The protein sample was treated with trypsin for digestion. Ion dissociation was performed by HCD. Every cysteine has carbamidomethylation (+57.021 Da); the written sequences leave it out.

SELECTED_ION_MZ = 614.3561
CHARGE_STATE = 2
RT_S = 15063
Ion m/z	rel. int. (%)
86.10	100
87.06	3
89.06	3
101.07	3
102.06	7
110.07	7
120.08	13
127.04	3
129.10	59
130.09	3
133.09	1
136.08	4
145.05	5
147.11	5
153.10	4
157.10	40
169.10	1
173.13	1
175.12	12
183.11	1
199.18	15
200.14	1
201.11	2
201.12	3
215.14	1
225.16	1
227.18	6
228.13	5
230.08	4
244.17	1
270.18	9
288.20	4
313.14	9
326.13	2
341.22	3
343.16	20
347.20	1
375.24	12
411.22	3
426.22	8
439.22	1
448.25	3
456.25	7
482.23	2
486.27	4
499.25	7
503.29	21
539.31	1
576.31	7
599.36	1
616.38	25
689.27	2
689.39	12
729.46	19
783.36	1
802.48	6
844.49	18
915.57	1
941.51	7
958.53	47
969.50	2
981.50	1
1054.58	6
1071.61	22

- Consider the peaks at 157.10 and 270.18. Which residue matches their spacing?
  The peaks are 113.08 apart, matching leucine or isoleucine (L/I) with residue mass 113.08.

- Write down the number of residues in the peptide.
  The peptide is 10 residues long.

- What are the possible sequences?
  [Carbamyl]-IINDLLQSLR
Certainty: 0.99
Close rivals: none close

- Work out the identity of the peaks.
  y(1) = 175.12, y(2) = 288.20, y(3) = 375.24, y(4) = 503.29, y(5) = 616.38, y(6) = 729.46, y(7) = 844.49, y(8) = 958.53, y(9) = 1071.61, b(1) = 157.10, b(2) = 270.18, b(4) = 499.25, y(4)-17 = 486.27, y(8)-17 = 941.51, y(9)-17 = 1054.58, b(4)-17 = 482.23, a(1) = 129.10, internal SL-28 = 173.13, internal SL-18 = 183.11, internal LL-28 = 199.18, internal IN-28 = 200.14, internal SL = 201.12, internal LL = 227.18, internal IN = 228.13, internal ND = 230.08, internal IND = 343.16, internal INDL = 456.25, L/I immonium = 86.10, N immonium = 87.06, Q immonium = 101.07

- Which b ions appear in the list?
  b1, b2 and b4.

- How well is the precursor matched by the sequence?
  Since the calculated m/z is 614.3564, the error works out to -0.5 ppm.

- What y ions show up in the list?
  y1, y2, y3, y4, y5, y6, y7, y8 and y9.

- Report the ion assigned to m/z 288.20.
  The peak at m/z 288.20 is the ion y(2), which here means the last 2 residues (LR), charge 1+.